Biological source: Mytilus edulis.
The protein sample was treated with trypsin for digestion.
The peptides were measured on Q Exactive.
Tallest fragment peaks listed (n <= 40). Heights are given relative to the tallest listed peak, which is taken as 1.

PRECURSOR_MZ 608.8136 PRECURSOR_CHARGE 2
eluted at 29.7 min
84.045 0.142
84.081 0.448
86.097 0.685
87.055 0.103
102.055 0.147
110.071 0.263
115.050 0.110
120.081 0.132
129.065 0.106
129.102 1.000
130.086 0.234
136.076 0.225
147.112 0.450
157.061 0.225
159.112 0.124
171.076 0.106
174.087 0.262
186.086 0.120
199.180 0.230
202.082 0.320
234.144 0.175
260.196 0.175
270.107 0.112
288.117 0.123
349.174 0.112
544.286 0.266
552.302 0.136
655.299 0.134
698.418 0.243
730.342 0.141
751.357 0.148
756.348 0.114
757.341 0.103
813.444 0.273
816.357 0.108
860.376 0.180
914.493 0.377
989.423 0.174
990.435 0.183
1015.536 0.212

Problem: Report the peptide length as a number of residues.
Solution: 11 amino acid residues.

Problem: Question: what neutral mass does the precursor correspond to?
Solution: That works out to 1215.613 Da: (m/z − 1.00728) × 2.

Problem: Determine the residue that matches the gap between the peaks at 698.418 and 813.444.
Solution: Measured gap 115.026 versus residue mass 115.027: a match to aspartate (D).

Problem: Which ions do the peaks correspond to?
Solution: y1 +K (147.112), y2 +L (260.196), y6 (698.418), y7 +D (813.444), y8 +T (914.493), y9 +T (1015.536), b2 +NS (202.082), y1-H2O (129.102), y1-NH3 (130.086), a1 (87.055), a2 (174.087), immonium K-NH3 (84.081), immonium L/I (86.097), immonium H (110.071)

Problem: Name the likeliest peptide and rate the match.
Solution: NSTTDTSHILK, confident, 99%

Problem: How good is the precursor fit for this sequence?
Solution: That is an error of +2.6 ppm, since the calculated m/z is 608.8120.